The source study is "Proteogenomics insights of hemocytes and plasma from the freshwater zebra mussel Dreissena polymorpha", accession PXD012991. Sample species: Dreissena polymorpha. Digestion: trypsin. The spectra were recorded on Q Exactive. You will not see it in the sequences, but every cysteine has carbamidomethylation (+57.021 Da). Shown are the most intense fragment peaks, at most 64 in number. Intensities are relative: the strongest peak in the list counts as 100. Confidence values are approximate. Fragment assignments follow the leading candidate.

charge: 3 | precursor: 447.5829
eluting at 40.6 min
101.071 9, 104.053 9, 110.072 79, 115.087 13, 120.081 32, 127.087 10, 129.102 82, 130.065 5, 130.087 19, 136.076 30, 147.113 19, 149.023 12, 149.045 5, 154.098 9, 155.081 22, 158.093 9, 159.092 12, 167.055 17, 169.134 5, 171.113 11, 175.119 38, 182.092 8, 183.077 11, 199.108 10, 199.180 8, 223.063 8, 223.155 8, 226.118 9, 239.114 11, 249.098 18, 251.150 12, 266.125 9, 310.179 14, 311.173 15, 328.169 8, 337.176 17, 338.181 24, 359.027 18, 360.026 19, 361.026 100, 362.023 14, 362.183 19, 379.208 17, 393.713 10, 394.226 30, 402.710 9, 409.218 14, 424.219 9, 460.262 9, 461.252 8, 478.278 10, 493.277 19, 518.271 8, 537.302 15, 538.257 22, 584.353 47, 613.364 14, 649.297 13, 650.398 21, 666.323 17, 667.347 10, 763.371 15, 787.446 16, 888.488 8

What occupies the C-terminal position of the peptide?
K = lysine.

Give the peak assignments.
147.113	y1 +K
310.179	y2 +Y
424.219	y3 +N
537.302	y4 +I
787.446	y6 +HL
394.226	y6(2+)
888.488	y7 +T
493.277	y8(2+) +P
129.102	y1-H2O
130.087	y1-NH3
182.092	b2-H2O
183.077	b2-NH3
239.114	b3-H2O
338.181	b4-H2O
337.176	b7-H2O(2+)
393.713	b8-H2O(2+)
101.071	a1
478.278	internal HLIN
110.072	imm(H)
136.076	imm(Y)

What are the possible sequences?
QAGVPTHLINYK (near certain)

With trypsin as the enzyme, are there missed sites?
No missed sites.

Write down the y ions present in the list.
y1, y2, y3, y4, y6, y7 and y8.